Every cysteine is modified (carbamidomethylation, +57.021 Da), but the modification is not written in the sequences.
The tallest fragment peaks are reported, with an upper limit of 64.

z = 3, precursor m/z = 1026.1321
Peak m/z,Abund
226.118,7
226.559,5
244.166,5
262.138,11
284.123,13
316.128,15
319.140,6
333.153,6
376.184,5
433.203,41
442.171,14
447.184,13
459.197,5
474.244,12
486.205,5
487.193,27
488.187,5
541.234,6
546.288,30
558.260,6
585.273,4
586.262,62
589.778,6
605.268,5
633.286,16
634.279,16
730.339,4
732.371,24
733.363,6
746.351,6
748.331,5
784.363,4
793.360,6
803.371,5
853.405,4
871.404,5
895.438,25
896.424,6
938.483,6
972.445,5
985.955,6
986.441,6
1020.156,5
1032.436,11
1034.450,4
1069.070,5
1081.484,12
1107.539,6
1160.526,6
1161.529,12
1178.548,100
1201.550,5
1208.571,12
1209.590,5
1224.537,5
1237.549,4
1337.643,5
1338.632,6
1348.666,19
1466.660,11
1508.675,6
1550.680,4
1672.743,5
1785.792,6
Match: QGFGNVATNTDGKNYCGLPGEYWLGNDK selected as M+1
P(correct): 0.90
Could also be: none found
Modifications: only the fixed ones | Monoisotopic mass: 3074.3828 Da | Matched intensity: 66% | Bonds covered: 14 of 27 | Source protein: Fibrinogen beta chain (FGB, P02675) | Taxon: Homo sapiens | Residues the ladder does not order: Q1-F3, G4-A7, T8-D11, G12-K13, N14-Y15, G17-L18, G20-E21, D27-K28
Annotation: 1178.548: y10, 586.262: b6-NH3, 433.203: y4, 546.288: y5, 487.193: b5-NH3, 895.438: y7, 732.371: y6, 1348.666: y12, 316.128: b3-NH3, 284.123: int(PGE), 1081.484: y9, 1161.529: y10-NH3, 262.138: y2, 1785.792: y15, 589.778: y10(2+), 1160.526: y10-H2O, 1508.675: y13, 746.351: int(PGEYWL), 985.955: y17(2+), 319.140: int(FGN), 333.153: b3, 486.205: b5-H2O, 972.445: b10-H2O, 871.404: b9-H2O, 376.184: y3, 1201.550: y21(2+), 585.273: b6-H2O, 1550.680: b15-NH3, 784.363: b15(2+), 1034.450: y18-H2O(2+)

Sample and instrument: Source species: Homo sapiens. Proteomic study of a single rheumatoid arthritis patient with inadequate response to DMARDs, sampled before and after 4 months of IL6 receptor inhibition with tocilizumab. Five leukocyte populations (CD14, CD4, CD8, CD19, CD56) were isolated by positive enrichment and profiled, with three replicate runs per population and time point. The sample: clinical group: rheumatoid arthritis; material: CD56+ NK cells; method: LC-MS/MS Q Exactive. Proteins were subjected to digestion with trypsin. For these spectra the fragmentation method was HCD.